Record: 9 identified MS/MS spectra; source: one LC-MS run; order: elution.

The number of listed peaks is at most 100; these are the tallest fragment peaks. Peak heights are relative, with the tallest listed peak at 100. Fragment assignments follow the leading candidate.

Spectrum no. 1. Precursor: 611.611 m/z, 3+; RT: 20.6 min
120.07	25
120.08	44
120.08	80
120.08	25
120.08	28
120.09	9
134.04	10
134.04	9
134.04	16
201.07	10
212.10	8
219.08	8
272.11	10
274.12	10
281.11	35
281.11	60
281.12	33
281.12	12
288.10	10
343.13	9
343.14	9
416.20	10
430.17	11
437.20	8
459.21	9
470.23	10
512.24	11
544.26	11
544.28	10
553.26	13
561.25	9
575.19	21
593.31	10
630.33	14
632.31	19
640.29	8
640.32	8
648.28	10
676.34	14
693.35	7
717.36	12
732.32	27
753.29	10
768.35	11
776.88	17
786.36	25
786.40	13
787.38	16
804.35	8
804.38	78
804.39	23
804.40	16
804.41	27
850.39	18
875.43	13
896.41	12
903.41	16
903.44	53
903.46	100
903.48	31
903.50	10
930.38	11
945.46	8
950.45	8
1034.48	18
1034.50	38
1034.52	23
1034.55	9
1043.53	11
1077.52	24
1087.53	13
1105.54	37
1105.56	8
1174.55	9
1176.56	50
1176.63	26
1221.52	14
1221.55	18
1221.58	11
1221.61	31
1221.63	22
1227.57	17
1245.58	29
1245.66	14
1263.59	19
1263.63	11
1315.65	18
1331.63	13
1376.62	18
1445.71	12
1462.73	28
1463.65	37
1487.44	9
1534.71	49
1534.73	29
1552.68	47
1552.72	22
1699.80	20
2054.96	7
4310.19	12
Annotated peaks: 903.46 b9, 120.08 imm(F), 281.11 y2, 1176.56 b12, 1534.71 b16-H2O, 1034.50 b10, 1463.65 b15-H2O, 1105.54 b11, 1245.58 b13-H2O, 732.32 b15-H2O^2+, 786.36 b8-H2O, 804.39 b8, 1552.72 b16, 1699.80 b17, 1263.59 b13, 632.31 b13^2+, 1376.62 b14-H2O, 850.39 b17^2+, 776.88 b16^2+, 787.38 b8-NH3, 134.04 y1, 676.34 b7, 553.26 b11^2+, 1087.53 b11-H2O, 768.35 b16-NH3^2+, 930.38 y9, 544.26 b11-H2O^2+, 470.23 b5-H2O, 274.12 int(MAA), 201.07 int(SM-H2O), 219.08 int(SM)
Match: SSGKQSTQVMAASMSAFD 0.99
Modifications: none
Elemental formula: C74H121N21O29S2
Matched intensity: 41%
Measured neutral mass: 1831.811 Da

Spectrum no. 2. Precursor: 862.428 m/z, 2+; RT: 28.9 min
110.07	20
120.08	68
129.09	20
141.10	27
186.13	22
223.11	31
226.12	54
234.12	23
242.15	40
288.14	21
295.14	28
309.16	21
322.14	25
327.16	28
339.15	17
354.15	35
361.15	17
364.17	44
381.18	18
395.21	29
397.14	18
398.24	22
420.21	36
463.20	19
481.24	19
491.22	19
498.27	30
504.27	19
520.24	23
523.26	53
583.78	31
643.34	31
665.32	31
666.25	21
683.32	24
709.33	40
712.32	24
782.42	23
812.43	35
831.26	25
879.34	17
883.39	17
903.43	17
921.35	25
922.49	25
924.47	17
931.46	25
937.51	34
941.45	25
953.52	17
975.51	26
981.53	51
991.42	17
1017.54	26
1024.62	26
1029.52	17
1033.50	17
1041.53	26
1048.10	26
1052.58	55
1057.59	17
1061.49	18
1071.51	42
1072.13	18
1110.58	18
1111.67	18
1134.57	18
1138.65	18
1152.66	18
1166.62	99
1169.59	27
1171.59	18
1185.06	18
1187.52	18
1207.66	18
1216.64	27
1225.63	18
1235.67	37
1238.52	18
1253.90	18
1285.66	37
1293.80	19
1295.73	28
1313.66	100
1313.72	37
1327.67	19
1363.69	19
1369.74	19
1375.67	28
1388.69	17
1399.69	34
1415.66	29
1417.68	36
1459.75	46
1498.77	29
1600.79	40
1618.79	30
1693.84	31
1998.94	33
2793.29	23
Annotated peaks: 1313.66 b12, 1166.62 b11, 120.08 imm(F), 1052.58 b10, 226.12 b2, 981.53 b9, 1600.79 b15-H2O, 665.32 b6-H2O, 583.78 b11^2+, 1618.79 b15, 1498.77 y14, 327.16 a3, 1169.59 y11, 1041.53 y10, 683.32 b6, 1369.74 y13
Match: PQESIQRAAANFFSAS 0.99
Modifications: none
Elemental formula: C75H114N22O25
Matched intensity: 26%
Measured neutral mass: 1722.841 Da

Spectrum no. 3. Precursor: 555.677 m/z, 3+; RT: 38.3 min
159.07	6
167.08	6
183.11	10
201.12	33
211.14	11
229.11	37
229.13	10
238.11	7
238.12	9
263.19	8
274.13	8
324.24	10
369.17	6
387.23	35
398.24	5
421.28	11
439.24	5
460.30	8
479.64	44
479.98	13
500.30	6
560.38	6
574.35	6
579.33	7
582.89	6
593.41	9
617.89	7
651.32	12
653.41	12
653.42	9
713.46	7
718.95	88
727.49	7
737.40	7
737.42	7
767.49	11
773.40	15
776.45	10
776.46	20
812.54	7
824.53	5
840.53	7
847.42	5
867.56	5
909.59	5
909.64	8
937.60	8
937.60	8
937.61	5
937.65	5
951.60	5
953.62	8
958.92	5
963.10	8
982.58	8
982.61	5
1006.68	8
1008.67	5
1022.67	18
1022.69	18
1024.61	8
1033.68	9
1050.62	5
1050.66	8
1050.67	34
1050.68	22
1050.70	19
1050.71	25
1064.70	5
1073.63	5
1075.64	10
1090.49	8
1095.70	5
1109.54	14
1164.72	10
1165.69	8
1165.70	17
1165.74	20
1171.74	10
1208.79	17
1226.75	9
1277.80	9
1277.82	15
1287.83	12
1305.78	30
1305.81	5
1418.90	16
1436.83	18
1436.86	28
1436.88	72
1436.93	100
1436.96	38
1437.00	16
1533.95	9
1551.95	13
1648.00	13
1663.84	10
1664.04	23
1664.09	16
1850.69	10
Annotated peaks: 1436.93 y13, 718.95 y13^2+, 479.64 y13^3+, 229.11 b2, 387.23 y4, 201.12 a2, 776.46 y14^2+, 1165.70 b10, 1208.79 y11-H2O, 1418.90 y13-H2O, 479.98 y13^3+ isotope, 1551.95 y14, 1533.95 b14, 593.41 int(PLLLR), 1226.75 y11, 982.58 y9-H2O, 574.35 b10-H2O^2+, 500.30 y5, 1095.70 y10-H2O, 439.24 b4
Match: IDPLLLRCKLLPSAL 0.90
Modifications: none
Elemental formula: C77H137N19O19S
Matched intensity: 35%
Measured neutral mass: 1664.009 Da

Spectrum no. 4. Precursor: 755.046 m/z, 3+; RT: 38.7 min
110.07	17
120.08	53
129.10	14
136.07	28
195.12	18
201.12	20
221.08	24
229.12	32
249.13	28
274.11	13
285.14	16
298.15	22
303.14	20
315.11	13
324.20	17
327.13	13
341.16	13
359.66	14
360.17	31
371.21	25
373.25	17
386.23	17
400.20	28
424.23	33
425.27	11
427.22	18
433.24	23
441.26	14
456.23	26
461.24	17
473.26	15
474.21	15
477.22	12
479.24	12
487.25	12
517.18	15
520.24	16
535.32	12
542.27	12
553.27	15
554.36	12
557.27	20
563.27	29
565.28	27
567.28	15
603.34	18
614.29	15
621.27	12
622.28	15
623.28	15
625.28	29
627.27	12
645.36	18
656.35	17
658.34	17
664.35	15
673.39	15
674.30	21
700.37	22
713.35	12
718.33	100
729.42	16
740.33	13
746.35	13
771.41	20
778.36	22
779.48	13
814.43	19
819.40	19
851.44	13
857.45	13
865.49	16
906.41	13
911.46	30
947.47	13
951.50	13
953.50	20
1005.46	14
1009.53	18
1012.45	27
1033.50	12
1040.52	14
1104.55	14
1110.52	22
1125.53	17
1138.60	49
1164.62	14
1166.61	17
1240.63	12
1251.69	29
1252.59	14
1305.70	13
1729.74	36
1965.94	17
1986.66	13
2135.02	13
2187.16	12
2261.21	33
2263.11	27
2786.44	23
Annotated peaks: 120.08 imm(F), 1138.60 b10, 911.46 b8, 563.27 y4, 1251.69 b11, 400.20 y3, 136.07 imm(Y), 1012.45 y8, 2263.11 p, 456.23 b8^2+, 433.24 a4, 778.36 y6, 674.30 y5-NH3, 303.14 y2, 645.36 b6, 1125.53 y9, 461.24 b4, 1965.94 y16, 110.07 imm(H), 285.14 y2-H2O
Match: SPLYLAHEVQLFSSQYPFH 0.99
Modifications: none
Elemental formula: C108H151N25O29
Matched intensity: 26%
Measured neutral mass: 2262.116 Da

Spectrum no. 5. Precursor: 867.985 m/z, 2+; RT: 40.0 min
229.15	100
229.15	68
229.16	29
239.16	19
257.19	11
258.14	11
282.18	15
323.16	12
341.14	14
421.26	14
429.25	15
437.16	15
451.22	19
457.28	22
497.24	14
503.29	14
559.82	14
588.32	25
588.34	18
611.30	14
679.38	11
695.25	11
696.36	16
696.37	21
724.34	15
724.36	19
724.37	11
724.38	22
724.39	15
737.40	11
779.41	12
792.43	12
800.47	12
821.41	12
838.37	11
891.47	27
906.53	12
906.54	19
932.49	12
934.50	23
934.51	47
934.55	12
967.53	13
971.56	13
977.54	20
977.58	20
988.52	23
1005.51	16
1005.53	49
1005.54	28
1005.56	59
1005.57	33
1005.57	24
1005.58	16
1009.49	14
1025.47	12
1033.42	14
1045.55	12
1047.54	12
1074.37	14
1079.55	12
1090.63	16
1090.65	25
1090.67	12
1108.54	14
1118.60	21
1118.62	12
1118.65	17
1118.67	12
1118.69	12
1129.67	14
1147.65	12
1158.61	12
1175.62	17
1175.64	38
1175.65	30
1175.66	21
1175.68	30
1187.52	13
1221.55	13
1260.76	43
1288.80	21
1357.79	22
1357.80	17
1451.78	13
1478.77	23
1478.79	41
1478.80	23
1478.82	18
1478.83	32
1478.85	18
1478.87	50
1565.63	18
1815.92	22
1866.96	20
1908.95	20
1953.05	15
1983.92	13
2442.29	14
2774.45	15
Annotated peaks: 229.15 y2, 1005.56 b9, 934.51 b8, 1175.65 b11, 588.32 b11^2+, 988.52 b9-NH3, 1357.79 b13-H2O, 696.37 a6, 977.54 a9, 1090.63 a10, 341.14 b3, 611.30 b5, 559.82 b10^2+, 503.29 b9^2+, 497.24 b4, 1158.61 b11-NH3, 1147.65 a11, 1118.62 b10, 821.41 b7, 724.37 b6, 679.38 b13-H2O^2+
Match: NPERNLPLAIGISMPI 0.99
Modifications: none
Elemental formula: C77H131N21O22S
Matched intensity: 23%
Measured neutral mass: 1733.955 Da

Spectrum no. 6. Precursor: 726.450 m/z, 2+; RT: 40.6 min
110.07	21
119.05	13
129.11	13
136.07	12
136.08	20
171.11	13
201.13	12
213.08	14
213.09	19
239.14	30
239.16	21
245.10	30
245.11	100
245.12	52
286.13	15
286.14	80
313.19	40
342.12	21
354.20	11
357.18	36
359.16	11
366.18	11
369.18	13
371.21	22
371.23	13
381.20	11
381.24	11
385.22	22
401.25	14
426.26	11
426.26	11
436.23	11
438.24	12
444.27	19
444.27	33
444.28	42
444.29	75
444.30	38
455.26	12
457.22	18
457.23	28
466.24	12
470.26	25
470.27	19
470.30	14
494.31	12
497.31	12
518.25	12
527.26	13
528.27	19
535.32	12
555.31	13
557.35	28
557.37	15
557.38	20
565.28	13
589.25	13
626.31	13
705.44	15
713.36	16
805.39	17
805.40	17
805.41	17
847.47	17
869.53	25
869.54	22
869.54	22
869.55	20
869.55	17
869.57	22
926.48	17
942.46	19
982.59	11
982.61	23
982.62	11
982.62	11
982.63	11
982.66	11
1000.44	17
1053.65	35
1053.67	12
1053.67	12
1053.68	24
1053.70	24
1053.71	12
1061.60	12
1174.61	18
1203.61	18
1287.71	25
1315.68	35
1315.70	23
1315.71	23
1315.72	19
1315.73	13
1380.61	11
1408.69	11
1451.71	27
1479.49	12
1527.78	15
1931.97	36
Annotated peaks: 286.14 b3, 444.28 y4, 470.26 b5, 869.54 y9, 557.37 y5, 129.11 y1-H2O, 1053.67 y11, 982.63 y10
Match: LDGIAIGAALLPSLK 0.90
Modifications: none
Elemental formula: C67H118N16O19
Matched intensity: 11%
Measured neutral mass: 1450.885 Da

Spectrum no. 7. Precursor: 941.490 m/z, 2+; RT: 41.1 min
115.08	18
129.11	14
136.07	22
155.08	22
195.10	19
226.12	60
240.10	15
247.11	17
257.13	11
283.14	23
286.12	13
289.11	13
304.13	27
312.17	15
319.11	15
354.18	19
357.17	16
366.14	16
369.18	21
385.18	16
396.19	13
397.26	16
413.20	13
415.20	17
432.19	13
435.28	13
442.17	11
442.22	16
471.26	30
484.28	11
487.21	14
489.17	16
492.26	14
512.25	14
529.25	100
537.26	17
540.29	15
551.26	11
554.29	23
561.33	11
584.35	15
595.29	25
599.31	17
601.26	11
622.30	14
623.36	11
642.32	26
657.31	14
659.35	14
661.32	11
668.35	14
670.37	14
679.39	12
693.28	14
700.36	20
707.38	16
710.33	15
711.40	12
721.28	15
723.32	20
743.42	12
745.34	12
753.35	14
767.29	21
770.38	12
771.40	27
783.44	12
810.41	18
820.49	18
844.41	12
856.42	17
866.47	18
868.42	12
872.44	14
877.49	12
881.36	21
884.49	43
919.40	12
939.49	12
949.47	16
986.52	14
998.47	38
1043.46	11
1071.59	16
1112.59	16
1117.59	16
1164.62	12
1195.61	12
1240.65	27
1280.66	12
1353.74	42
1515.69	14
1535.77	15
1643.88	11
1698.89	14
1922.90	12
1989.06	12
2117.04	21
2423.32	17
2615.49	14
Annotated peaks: 529.25 y5, 884.49 b8, 1353.74 b13, 998.47 y10, 471.26 int(PLLM[Oxidation]), 1240.65 b12, 771.40 b7, 304.13 y3, 642.32 y6, 283.14 int(PQG), 554.29 b5-H2O, 700.36 b6, 866.47 b8-H2O, 820.49 b8-CH4SO, 247.11 y2, 1112.59 b10, 753.35 y8-NH3, 432.19 y4, 286.12 y3-H2O, 770.38 y8
Match: TPLLM[Oxidation]QALPMGALPQGPM 0.99
Modifications: oxidation on M5
Elemental formula: C83H140N20O23S3
Matched intensity: 31%
Measured neutral mass: 1880.965 Da

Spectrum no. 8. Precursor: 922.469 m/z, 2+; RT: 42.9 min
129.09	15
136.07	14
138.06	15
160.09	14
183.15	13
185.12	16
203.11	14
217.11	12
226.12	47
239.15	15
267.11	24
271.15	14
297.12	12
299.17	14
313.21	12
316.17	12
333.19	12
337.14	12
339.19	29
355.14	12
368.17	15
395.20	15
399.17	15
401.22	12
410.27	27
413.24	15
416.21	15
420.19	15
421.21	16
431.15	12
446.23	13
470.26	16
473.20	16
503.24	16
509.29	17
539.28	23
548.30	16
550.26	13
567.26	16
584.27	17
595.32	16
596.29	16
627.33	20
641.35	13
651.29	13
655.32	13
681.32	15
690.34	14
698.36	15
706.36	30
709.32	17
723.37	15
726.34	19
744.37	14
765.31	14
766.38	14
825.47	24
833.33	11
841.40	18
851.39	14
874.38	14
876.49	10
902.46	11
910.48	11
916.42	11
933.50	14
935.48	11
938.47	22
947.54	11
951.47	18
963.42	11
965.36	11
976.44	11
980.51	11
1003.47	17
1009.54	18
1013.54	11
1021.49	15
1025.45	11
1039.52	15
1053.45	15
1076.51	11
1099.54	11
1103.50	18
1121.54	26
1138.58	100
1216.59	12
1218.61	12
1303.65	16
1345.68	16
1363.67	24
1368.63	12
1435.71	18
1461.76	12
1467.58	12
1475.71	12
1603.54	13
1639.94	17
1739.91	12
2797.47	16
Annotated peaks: 1138.58 b12, 706.36 y6, 1121.54 b12-NH3, 1363.67 b14, 938.47 b10, 1009.54 b11, 584.27 b6, 567.26 b6-NH3, 1345.68 b14-H2O, 395.20 b4-H2O, 368.17 y3, 655.32 b7, 316.17 int(IAM), 297.12 y2, 1218.61 b13-NH3
Match: VPTDGNAGLLAEPQIAMF 0.90
Modifications: none
Elemental formula: C82H130N20O26S
Matched intensity: 22%
Measured neutral mass: 1842.923 Da

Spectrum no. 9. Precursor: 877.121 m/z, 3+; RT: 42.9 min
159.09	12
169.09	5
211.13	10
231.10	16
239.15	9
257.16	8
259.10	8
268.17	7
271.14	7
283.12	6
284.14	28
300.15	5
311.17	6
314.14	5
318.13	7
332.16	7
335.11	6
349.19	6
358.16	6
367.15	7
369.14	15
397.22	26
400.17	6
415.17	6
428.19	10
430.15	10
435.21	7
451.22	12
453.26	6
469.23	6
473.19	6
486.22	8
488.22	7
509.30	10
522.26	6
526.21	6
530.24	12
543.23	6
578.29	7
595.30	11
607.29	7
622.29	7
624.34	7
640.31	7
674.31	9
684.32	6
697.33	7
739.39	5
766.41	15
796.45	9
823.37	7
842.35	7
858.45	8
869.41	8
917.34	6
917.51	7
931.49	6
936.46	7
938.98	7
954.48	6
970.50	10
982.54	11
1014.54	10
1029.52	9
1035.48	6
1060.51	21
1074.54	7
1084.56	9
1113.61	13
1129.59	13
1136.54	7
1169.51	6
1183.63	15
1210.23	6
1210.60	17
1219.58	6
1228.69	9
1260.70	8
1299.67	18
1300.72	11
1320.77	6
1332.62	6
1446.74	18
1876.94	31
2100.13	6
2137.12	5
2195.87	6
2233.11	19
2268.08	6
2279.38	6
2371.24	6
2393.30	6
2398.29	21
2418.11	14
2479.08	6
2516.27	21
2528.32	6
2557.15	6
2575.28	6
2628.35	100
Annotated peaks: 1876.94 y17, 397.22 b3, 2516.27 y22, 1060.51 y19^2+, 2233.11 y20, 1299.67 y12, 1446.74 y13, 1210.60 y11-H2O, 231.10 y2, 1183.63 b10, 1113.61 y10, 159.09 imm(W), 451.22 y8^2+, 1014.54 y9, 1084.56 b9, 938.98 y17^2+, 624.34 b5, 332.16 int(PSF), 318.13 y3, 640.31 int(PWLNE), 2100.13 b18, 314.14 int(EPS)
Match: IPWLNEPSFVFADVIRKSPDSPD 0.99
Modifications: none
Elemental formula: C122H181N29O36
Matched intensity: 30%
Measured neutral mass: 2628.341 Da

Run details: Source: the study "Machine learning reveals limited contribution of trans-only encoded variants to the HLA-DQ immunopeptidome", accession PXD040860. Species sampled: Homo sapiens. The sample: run type: fraction series; strain: IHW09013; material: HLA-homozygous B lymphoblastoid cells; medium: RPMI with 15% fetal bovine serum and sodium pyruvate; extract: HLA-DQ-bound peptides (SPVL3 antibody affinity eluate); fraction: RP-HPLC fraction 26. Sample preparation did not include digestion with a protease. Recorded on TripleTOF 5600.